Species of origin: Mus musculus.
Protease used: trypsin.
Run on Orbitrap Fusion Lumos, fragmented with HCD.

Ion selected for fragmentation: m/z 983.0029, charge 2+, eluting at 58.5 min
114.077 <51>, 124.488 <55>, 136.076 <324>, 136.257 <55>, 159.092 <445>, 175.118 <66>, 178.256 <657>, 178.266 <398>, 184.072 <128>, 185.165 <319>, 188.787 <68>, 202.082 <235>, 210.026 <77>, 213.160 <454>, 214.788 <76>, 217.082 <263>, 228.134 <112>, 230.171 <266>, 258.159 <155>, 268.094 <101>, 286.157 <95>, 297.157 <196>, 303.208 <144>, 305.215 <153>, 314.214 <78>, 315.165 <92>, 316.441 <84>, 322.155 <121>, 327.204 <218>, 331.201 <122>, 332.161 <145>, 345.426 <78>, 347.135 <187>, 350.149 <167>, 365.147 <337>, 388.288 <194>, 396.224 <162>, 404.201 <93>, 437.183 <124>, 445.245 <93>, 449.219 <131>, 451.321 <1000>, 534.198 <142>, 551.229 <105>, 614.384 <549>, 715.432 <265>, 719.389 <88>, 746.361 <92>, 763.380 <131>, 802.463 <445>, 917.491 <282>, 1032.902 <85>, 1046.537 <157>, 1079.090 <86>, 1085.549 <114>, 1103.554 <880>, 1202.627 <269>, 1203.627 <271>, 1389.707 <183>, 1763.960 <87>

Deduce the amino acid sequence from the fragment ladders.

Charge 2+ and m/z 983.0029 put the neutral mass of the precursor at 1963.991 Da.

y ladder, read from the C-terminal end, beginning with water plus a proton (19.018):
y1 451.321: +432.303 = K(+304.21)
y2 614.384: +163.063 = Y
y3 715.432: +101.048 = T
y4 802.463: +87.031 = S
y5 917.491: +115.028 = D
y6 1046.537: +129.046 = E
y7 1103.554: +57.017 = G
y8 1202.627: +99.073 = V
The gap from the last y ion to the whole peptide (MH+) is 762.37, which corresponds to an unresolved gap

Stepping through the b ions from the N-terminus, beginning from a proton (1.007):
b2 213.160: +212.153 = perhaps L/I + V (order unknown)
b3 327.204: +114.044 = N
b(n) 763.380: +436.176 = an unresolved gap

So far the sequence reads [gap 212.153]N[gap 436.176]VGEDSTYK[TMTpro], with masses in place of the unread parts.

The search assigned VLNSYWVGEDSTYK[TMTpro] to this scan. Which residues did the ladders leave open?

212.153: VL, 212.152 by calculation
436.176: SYW, 436.175 by calculation
Whole peptide: calculated 1963.985 Da, measured 1963.991.

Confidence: confident, 99%
Marked peaks: 451.321 y1 | 1103.554 y7 | 614.384 y2 | 213.160 b2 | 159.092 W immonium | 802.463 y4 | 365.147 NSY internal | 136.076 Y immonium | 185.165 a2 | 917.491 y5 | 1203.627 y8 isotope | 1202.627 y8 | 715.432 y3 | 202.082 NS internal | 327.204 b3 | 297.157 LNS-H2O internal | 347.135 NSY-H2O internal | 350.149 YW internal | 396.224 b4-H2O | 1046.537 y6 | 258.159 WV-CO internal | 305.215 whole tag | 763.380 b6 | 449.219 YWV internal | 184.072 NS-H2O internal | 437.183 SYW internal | 322.155 YW-CO internal | 1085.549 y7-H2O | 228.134 LN internal | 551.229 NSYW internal | 286.157 WV internal | 315.165 LNS internal